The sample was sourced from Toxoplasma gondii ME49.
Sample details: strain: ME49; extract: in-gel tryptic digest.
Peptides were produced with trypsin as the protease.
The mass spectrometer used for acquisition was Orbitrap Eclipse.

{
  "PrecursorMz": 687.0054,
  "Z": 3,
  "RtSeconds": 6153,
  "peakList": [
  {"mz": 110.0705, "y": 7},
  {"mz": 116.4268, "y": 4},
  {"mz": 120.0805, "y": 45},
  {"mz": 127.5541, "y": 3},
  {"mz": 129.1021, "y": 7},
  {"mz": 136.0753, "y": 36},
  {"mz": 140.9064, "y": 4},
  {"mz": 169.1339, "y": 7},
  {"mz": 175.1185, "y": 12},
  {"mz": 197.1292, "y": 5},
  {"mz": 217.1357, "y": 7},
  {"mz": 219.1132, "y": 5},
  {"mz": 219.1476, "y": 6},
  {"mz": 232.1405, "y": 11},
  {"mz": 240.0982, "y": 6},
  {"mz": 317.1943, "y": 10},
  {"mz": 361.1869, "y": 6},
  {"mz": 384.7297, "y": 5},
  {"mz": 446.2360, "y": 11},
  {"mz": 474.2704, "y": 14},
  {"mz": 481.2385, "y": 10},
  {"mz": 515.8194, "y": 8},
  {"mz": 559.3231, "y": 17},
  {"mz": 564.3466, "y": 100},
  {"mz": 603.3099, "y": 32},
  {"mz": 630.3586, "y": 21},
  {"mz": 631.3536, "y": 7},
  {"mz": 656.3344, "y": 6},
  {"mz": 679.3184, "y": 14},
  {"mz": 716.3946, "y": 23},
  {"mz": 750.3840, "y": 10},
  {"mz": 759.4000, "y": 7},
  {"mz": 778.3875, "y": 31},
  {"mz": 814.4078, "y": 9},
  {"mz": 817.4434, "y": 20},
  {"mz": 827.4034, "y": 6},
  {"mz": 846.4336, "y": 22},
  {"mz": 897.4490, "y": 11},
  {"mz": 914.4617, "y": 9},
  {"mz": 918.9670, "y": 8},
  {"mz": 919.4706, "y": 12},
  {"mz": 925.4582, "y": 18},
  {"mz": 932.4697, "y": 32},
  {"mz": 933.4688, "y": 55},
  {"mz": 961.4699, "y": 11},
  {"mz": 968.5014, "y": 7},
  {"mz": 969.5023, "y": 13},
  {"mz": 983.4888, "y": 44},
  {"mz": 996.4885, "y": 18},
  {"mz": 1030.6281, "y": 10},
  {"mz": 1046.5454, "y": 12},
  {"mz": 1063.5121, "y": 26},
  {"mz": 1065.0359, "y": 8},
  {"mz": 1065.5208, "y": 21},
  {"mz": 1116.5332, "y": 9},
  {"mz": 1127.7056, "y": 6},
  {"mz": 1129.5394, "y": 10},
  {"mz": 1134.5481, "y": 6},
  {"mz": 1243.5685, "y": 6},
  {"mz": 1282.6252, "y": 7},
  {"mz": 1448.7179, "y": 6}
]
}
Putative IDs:
* YRDPFVFAMDTLELEGR [very high, 99%]
Theoretical neutral mass: 2057.9881 Da; Precursor error: +3.1 ppm; Matched intensity: 40%; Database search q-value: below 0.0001; Taxon: Toxoplasma gondii; Neutral mass: 2057.994 Da; Order not shown by the fragments: Y1-F5
Annotated peaks: 175.1185 y1 +R; 232.1405 y2 +G; 361.1869 y3 +E; 474.2704 y4 +L; 603.3099 y5 +E; 716.3946 y6 +L; 817.4434 y7 +T; 932.4697 y8 +D; 1063.5121 y9 +M; 1134.5481 y10 +A; 679.3184 b5; 778.3875 b6 +V; 925.4582 b7 +F; 996.4885 b8 +A; 914.4617 y8-H2O; 1116.5332 y10-H2O; 968.5014 a8; 120.0805 imm F; 136.0753 imm Y
Likely interfering peptide: KRADVDEFPGVAHLVSDEYEQISSEALEAAR (5+, m/z 687.14): 317.1943 y3; 446.2360 y4; 559.3231 y5; 630.3586 y6; 759.4000 y7; 814.4078 b7; 846.4336 y8; 933.4688 y9; 961.4699 b8; 1046.5454 y10